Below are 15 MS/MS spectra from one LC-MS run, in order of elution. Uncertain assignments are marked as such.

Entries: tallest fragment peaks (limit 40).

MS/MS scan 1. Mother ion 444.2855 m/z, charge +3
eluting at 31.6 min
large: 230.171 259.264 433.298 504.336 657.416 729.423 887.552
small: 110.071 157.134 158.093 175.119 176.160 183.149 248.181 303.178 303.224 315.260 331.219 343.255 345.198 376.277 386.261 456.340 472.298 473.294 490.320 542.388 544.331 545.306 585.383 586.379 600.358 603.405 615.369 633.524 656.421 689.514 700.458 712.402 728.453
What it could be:
  ALK(tmt)DAVAGK(tmt)	confident, 99%
Mass error: -2.9 ppm | Cleavages seen: 6 of 8 | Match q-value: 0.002 | Taxon: Bacillus subtilis | Measured neutral mass: 1329.835 Da
Fragment ions:
- a2, 157.134
- cleaved tag, 230.171
- y1, 376.277
- y2, 433.298
- y3, 504.336
- b3, 542.388
- int. K(tmt)DA, 544.331
- y4-17, 586.379
- y4, 603.405
- b4, 657.416
- a5, 700.458
- b5, 728.453

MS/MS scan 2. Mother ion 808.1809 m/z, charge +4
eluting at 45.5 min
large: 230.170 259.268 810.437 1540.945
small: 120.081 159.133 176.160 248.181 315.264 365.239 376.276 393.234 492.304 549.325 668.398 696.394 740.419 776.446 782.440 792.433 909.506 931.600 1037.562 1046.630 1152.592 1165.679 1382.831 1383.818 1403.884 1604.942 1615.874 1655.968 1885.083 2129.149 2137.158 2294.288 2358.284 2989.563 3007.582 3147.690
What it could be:
  (tmt)-YVGFNVQDETQN(deam)HK(tmt)DM(ox)K(tmt)DK(tmt)	tentative, 55%
  (tmt)-YVGFNVQDETQNHK(tmt)DM(ox)K(tmt)DK(tmt) picked at isotope +1	doubtful, 30%
  (tmt)-YVGFNVQDETQ(deam)NHK(tmt)DM(ox)K(tmt)DK(tmt)	doubtful, 10%
Taxon: Bacillus subtilis | Measured neutral mass: 3228.694 Da
Fragment ions, assuming the first:
- imm F, 120.081
- cleaved tag, 230.170
- a1, 365.239
- y1, 376.276
- b1, 393.234
- b2, 492.304
- b3, 549.325
- a4, 668.398
- b4, 696.394
- a5, 782.440
- b5-18, 792.433
- b5, 810.437
- b6, 909.506
- y4-64, 931.600
- b7, 1037.562
- y5-64, 1046.630
- b8, 1152.592
- y6-64, 1403.884
- y7-64, 1540.945
- y7, 1604.942
- y8-64, 1655.968
- y10-64, 1885.083
- y12-64, 2129.149

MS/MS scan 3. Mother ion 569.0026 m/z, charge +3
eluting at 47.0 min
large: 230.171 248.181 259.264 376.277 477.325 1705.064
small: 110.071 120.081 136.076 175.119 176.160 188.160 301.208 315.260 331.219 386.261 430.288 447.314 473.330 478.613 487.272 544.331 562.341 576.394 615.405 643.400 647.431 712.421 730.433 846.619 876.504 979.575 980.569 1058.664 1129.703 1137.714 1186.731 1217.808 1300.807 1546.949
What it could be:
  (tmt)-TVNVSVNN(deam)AVTK(tmt)	tentative, 60%
  (tmt)-TVNVSVN(deam)NAVTK(tmt)	doubtful, 35%
The doubt is over which residue is modified.
Taxon: Bacillus subtilis | Measured neutral mass: 1703.986 Da
Fragment ions, assuming the first:
- cleaved tag, 230.171
- b1, 331.219
- y1, 376.277
- b2, 430.288
- y2, 477.325
- b3, 544.331
- y3, 576.394
- a4, 615.405
- b4, 643.400
- y4, 647.431
- b5-18, 712.421
- b5, 730.433
- y6, 876.504

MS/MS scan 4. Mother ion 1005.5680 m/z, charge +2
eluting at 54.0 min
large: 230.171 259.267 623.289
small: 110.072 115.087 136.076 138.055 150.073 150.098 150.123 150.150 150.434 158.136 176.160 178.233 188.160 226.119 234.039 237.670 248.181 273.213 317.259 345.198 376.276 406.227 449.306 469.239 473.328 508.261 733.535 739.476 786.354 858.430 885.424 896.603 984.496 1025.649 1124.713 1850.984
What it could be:
  (tmt)-DYDYVVEYK(tmt)K(tmt) picked at isotope +1	confident, 99%
Cleavages seen: 9 of 9 | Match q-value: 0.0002 | Taxon: Bacillus subtilis | Measured neutral mass: 2009.121 Da (M+1 peak)
Fragment ions:
- imm Y, 136.076
- cleaved tag, 230.171
- b1, 345.198
- y1, 376.276
- b2, 508.261
- b3, 623.289
- y2, 733.535
- b4, 786.354
- b5, 885.424
- y3, 896.603
- b6, 984.496
- y4, 1025.649
- y5, 1124.713

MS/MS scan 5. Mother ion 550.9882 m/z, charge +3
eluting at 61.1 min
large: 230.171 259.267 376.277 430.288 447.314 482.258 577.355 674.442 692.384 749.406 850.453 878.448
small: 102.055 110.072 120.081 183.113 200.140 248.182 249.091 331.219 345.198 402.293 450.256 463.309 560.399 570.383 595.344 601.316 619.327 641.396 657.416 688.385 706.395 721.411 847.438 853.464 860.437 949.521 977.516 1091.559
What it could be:
  (tmt)-TVFN(deam)GEVNIAK(tmt)	confident, 99%
Mass error: +2.0 ppm | Cleavages seen: 10 of 10 | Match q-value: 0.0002 | Taxon: Bacillus subtilis | Measured neutral mass: 1649.943 Da
Fragment ions:
- imm E, 102.055
- imm F, 120.081
- cleaved tag, 230.171
- b1, 331.219
- y1, 376.277
- a2, 402.293
- b2, 430.288
- y2, 447.314
- y3, 560.399
- b3, 577.355
- y4-17, 657.416
- y4, 674.442
- b4, 692.384
- a5, 721.411
- b5, 749.406
- a6, 850.453
- b6-18, 860.437
- b6, 878.448
- a7, 949.521
- b7, 977.516
- b8, 1091.559

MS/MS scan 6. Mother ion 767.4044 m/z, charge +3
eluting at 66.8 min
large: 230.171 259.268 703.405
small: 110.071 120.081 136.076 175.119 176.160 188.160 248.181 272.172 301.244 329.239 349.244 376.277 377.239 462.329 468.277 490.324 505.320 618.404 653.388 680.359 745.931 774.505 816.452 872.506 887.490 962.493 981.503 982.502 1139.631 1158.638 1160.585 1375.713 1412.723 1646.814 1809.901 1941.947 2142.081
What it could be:
  (tmt)-FIYYATGDSYDRIEK(tmt) picked at isotope +1	confident, 99%
Cleavages seen: 10 of 14 | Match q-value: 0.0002 | Taxon: Bacillus subtilis | Measured neutral mass: 2299.191 Da (M+1 peak)
Fragment ions:
- imm F, 120.081
- imm Y, 136.076
- cleaved tag, 230.171
- a1, 349.244
- y1, 376.277
- b1, 377.239
- a2, 462.329
- b2, 490.324
- y2, 505.320
- y3, 618.404
- b3, 653.388
- y4, 774.505
- b4, 816.452
- y5-17, 872.506
- b5, 887.490
- y7, 1139.631
- b8, 1160.585
- y10, 1412.723
- y12, 1646.814
- y13, 1809.901

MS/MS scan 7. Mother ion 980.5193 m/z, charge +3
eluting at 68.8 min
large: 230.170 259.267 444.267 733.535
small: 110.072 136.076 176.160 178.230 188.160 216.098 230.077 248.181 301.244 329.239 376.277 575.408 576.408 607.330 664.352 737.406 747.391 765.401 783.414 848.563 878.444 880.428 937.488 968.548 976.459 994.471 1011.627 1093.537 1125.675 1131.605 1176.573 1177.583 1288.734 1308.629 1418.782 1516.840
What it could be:
  (tmt)-VDYGTN(deam)NVTNLVEYNYDK(tmt)K(tmt) picked at isotope +2	fairly confident, 85%
Cleavages seen: 16 of 18 | Taxon: Bacillus subtilis | Measured neutral mass: 2938.536 Da (M+2 peak)
Fragment ions:
- imm Y, 136.076
- int. TN, 216.098
- int. N(deam)N, 230.077
- cleaved tag, 230.170
- a1, 301.244
- b1, 329.239
- y1, 376.277
- b2, 444.267
- b3, 607.330
- b4, 664.352
- y2, 733.535
- a5, 737.406
- b5-18, 747.391
- b5, 765.401
- y3, 848.563
- b6, 880.428
- b7-18, 976.459
- b7, 994.471
- y4, 1011.627
- b8, 1093.537
- y5, 1125.675
- b9-18, 1176.573
- b9-18 isotope, 1177.583
- y6, 1288.734
- b10, 1308.629
- y8, 1516.840

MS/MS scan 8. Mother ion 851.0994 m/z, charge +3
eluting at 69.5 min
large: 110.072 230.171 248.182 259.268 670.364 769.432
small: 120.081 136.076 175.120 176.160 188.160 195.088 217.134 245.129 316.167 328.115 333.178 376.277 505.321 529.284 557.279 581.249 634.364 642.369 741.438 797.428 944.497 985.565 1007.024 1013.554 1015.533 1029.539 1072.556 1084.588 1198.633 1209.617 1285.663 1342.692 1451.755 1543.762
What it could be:
  (tmt)-Q(-nh3)SELVPFANSGHGAFYEEK(tmt)	leaning, 70%
Measured neutral mass: 2550.276 Da
Fragment ions:
- imm H, 110.072
- imm F, 120.081
- imm Y, 136.076
- int. GH, 195.088
- int. PF-28, 217.134
- cleaved tag, 230.171
- int. PF, 245.129
- int. PFA, 316.167
- y1, 376.277
- y2, 505.321
- a3, 529.284
- b3, 557.279
- y3, 634.364
- a4, 642.369
- b4, 670.364
- a5, 741.438
- b5, 769.432
- y4, 797.428
- y5, 944.497
- a7, 985.565
- b7, 1013.554
- y6, 1015.533
- y7, 1072.556
- b8, 1084.588
- b9, 1198.633
- y8, 1209.617
- b10, 1285.663
- b11, 1342.692

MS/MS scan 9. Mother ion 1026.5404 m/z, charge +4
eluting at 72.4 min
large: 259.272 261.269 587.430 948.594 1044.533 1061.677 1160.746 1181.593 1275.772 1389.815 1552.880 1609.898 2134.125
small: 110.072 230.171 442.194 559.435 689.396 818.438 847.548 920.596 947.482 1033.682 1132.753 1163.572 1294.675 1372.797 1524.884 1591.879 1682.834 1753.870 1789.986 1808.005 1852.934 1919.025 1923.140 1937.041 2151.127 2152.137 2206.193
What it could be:
  (tmt)-K(tmt)PYTLVN(deam)NYGPTENTVVATSAEIHPEEGSLSIGR	fairly confident, 85%
  (tmt)-K(tmt)PYTLVNN(deam)YGPTENTVVATSAEIHPEEGSLSIGR	doubtful, 10%
The doubt is over which residue is modified.
Mass error: +1.5 ppm | Cleavages seen: 21 of 33 | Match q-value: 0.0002 | Measured neutral mass: 4102.132 Da
Fragment ions, assuming the first:
- imm H, 110.072
- cleaved tag, 230.171
- int. PTEN, 442.194
- a1, 559.435
- b1, 587.430
- y7, 689.396
- y8, 818.438
- b3, 847.548
- a4, 920.596
- y9, 947.482
- b4, 948.594
- a5, 1033.682
- y10, 1044.533
- b5, 1061.677
- a6, 1132.753
- b6, 1160.746
- y11-18, 1163.572
- y11, 1181.593
- b7, 1275.772
- y12, 1294.675
- b8-17, 1372.797
- b8, 1389.815
- a9, 1524.884
- b9, 1552.880
- b10-18, 1591.879
- b10, 1609.898
- y16, 1682.834
- y17, 1753.870
- b12-18, 1789.986
- b12, 1808.005
- y18, 1852.934
- b13-18, 1919.025
- b13, 1937.041
- b15-18, 2134.125
- b15, 2152.137

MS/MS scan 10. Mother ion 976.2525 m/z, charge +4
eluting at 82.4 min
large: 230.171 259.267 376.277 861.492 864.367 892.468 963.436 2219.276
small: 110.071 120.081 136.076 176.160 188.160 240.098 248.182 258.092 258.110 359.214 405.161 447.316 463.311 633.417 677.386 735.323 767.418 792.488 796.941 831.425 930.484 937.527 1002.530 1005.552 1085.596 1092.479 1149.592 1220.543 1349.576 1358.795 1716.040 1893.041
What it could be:
  (tmt)-ESC(cam)EEVEQELGYPC(cam)FVK(tmt)PANLGSSVGISK(tmt) picked at isotope +1	fairly confident, 90%
Cleavages seen: 13 of 28 | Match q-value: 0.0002 | Measured neutral mass: 3900.981 Da (M+1 peak)
Fragment ions:
- imm F, 120.081
- imm Y, 136.076
- cleaved tag, 230.171
- int. EQ-18, 240.098
- int. PC(cam), 258.092
- int. EQ, 258.110
- b1, 359.214
- y1, 376.277
- int. PC(cam)F, 405.161
- y2, 463.311
- y4, 633.417
- b4, 735.323
- int. PC(cam)FVK(tmt), 861.492
- b5, 864.367
- b6, 963.436
- b7, 1092.479
- b8, 1220.543
- b9, 1349.576
- y12, 1358.795
- y13, 1716.040
- y17, 2219.276

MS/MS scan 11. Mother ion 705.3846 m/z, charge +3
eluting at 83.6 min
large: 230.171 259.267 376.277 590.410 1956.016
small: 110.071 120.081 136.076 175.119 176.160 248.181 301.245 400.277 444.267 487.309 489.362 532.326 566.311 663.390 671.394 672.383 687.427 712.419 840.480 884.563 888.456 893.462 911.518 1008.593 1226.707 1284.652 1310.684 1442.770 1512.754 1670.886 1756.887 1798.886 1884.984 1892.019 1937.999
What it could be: unidentified
Measured neutral mass: 2113.132 Da

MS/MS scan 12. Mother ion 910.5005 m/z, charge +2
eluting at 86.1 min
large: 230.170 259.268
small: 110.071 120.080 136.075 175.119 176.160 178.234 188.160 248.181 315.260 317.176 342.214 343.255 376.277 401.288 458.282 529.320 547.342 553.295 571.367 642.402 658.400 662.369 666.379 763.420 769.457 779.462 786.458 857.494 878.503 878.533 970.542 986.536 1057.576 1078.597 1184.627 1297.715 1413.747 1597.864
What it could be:
  (tmt)-IDLSQAEAVM(ox)DLIR picked at isotope +1	confident, 99%
Cleavages seen: 10 of 13 | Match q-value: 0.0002 | Taxon: Bacillus subtilis | Measured neutral mass: 1818.986 Da (M+1 peak)
Fragment ions:
- y1, 175.119
- cleaved tag, 230.170
- a1, 315.260
- b1, 343.255
- y3, 401.288
- b2, 458.282
- b3, 571.367
- b4, 658.400
- y7-64, 769.457
- b5, 786.458
- b6, 857.494
- b7, 986.536
- b8, 1057.576
- y11-64, 1184.627
- y12-64, 1297.715

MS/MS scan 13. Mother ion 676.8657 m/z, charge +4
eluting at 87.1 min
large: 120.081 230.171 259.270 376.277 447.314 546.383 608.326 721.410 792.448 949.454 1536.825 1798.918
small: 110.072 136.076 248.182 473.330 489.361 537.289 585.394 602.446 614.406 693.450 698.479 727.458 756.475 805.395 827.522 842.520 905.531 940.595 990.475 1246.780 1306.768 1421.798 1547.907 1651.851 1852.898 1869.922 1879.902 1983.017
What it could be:
  (tmt)-GSYAIALFDN(deam)DNRETIFVAK(tmt) picked at isotope +1	leaning, 80%
  (tmt)-GSYAIALFDNDN(deam)RETIFVAK(tmt) picked at isotope +1	doubtful, 10%
Taxon: Bacillus subtilis | Measured neutral mass: 2703.434 Da (M+1 peak)
Fragment ions, assuming the first:
- imm F, 120.081
- imm Y, 136.076
- cleaved tag, 230.171
- y1, 376.277
- y2, 447.314
- b3, 537.289
- y3, 546.383
- b4, 608.326
- y4, 693.450
- b5, 721.410
- b6, 792.448
- b7, 905.531
- b15^2, 949.454
- y9, 1306.768
- y10, 1421.798
- y11, 1536.825
- y12, 1651.851
- y13, 1798.918
- b15-18, 1879.902

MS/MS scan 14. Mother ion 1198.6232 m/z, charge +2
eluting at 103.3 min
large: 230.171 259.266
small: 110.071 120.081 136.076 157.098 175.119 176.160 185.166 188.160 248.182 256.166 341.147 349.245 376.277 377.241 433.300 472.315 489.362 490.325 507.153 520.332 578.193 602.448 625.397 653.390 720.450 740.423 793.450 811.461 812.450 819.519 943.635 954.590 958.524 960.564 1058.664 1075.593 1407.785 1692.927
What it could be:
  (tmt)-FLYSAFSEFN(deam)NEDIIK(tmt)	fairly confident, 85%
Mass error: -1.5 ppm | Cleavages seen: 11 of 15 | Taxon: Bacillus subtilis | Measured neutral mass: 2395.232 Da
Fragment ions:
- imm F, 120.081
- imm Y, 136.076
- cleaved tag, 230.171
- a1, 349.245
- y1, 376.277
- b1, 377.241
- b2-18, 472.315
- y2, 489.362
- b2, 490.325
- y3, 602.448
- a3, 625.397
- b3, 653.390
- b4, 740.423
- b5-18, 793.450
- b5, 811.461
- b6, 958.524
- y6, 960.564
- y7, 1075.593

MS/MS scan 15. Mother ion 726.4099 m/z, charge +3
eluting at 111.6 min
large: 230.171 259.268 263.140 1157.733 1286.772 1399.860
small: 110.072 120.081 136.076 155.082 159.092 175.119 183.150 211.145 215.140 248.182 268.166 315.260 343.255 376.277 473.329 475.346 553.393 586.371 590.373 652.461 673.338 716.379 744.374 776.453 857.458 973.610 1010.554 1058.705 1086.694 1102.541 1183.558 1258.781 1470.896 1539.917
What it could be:
  (tmt)-K(tmt)LEGSLAEIASEIDPF	fairly confident, 85%
Mass error: +2.1 ppm | Cleavages seen: 7 of 15 | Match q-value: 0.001 | Taxon: Bacillus subtilis | Measured neutral mass: 2176.208 Da | Specificity: one end was not made by the enzyme
Fragment ions:
- imm F, 120.081
- cleaved tag, 230.171
- y2, 263.140
- b5, 973.610
- a6, 1058.705
- b6, 1086.694
- b7, 1157.733
- a8, 1258.781
- b8, 1286.772
- b9, 1399.860
- b10, 1470.896
- b11-18, 1539.917

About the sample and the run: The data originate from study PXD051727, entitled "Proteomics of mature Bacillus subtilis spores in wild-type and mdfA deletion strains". Sample from Bacillus subtilis PY79. Spores lysed in 8 M urea, reduced with TCEP, alkylated with chloroacetamide, digested with LysC and trypsin, C18 desalted, TMT10plex labelled, high-pH reversed-phase fractionated into 8 fractions; nano-UPLC C18 with Orbitrap Fusion Lumos HCD data-dependent acquisition. The sample: strain: PY79; material: mature spores; extract: high pH reversed-phase peptide fraction; fraction: 4. Protein digestion was performed with trypsin.